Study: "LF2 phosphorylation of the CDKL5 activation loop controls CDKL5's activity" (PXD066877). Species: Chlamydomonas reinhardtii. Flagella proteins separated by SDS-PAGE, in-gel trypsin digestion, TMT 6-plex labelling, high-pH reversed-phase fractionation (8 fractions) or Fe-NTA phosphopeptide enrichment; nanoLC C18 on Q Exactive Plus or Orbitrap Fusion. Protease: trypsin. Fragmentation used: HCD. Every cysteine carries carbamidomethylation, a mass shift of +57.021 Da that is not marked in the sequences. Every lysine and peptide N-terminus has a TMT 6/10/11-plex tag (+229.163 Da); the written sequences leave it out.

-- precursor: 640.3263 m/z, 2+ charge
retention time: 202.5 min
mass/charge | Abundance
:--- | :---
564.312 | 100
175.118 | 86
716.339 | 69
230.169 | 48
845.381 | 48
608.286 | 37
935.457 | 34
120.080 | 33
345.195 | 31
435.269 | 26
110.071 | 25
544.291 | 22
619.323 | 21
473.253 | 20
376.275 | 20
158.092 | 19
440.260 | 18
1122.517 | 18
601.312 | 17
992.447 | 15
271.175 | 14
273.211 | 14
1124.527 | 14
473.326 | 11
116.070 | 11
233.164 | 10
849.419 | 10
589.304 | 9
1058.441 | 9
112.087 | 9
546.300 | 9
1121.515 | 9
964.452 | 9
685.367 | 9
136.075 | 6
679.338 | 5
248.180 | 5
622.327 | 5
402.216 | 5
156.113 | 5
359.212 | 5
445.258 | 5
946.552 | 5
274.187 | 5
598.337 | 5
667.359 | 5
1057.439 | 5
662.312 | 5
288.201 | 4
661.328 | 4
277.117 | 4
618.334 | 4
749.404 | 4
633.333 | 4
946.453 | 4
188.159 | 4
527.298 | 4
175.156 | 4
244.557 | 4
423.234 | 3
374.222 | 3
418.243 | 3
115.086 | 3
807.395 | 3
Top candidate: DGAAGDEFLR
Est. probability: 99%
Monoisotopic mass: 1278.6407 Da
Mass error: -2.1 ppm
Share of listed intensity explained: 66%
Bonds covered: 9 of 9
Ions assigned: 175.118 [y1], 288.201 [y2], 435.269 [y3], 564.312 [y4], 679.338 [y5], 807.395 [y7], 935.457 [y9], 345.195 [b1], 402.216 [b2], 473.253 [b3], 544.291 [b4], 601.312 [b5], 716.339 [b6], 845.381 [b7], 992.447 [b8], 158.092 [y1-NH3], 271.175 [y2-NH3], 418.243 [y3-NH3], 546.300 [y4-H2O], 661.328 [y5-H2O], 662.312 [y5-NH3], 374.222 [a2], 445.258 [a3], 964.452 [a8], 277.117 [int EF], 112.087 [imm R-NH3], 120.080 [imm F], 230.169 [intact tag]